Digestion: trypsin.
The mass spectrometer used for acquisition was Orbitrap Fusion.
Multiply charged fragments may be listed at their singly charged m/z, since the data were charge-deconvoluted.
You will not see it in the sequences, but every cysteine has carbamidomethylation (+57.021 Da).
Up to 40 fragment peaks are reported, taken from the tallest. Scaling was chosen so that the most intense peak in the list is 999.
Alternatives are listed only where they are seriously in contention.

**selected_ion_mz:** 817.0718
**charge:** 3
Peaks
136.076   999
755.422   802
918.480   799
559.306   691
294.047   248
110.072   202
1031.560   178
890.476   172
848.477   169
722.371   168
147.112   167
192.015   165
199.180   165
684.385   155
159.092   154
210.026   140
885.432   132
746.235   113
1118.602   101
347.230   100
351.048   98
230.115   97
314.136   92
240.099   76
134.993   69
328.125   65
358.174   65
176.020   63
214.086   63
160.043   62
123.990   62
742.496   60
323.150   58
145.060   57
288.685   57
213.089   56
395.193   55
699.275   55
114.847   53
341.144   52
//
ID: RLEWVAYISSGGGSTYYPDTVK
P(correct): 90%
Modifications: none | Theoretical neutral mass: 2448.1961 Da | Mass error: -1.0 ppm | Bond coverage: 10 of 21 | Precursor neutral mass: 2448.194 Da | Order not fixed by the main ion series: R1-V5, S10-T15, P18-D19, T20-V21
Matched peaks:
136.076	imm(Y)
145.060	SG internal
147.112	y1
159.092	imm(W)
314.136	PDT internal
347.230	y3
559.306	y5
684.385	b5
722.371	y6
755.422	b6
885.432	y7
918.480	b7
1031.560	b8
1118.602	b9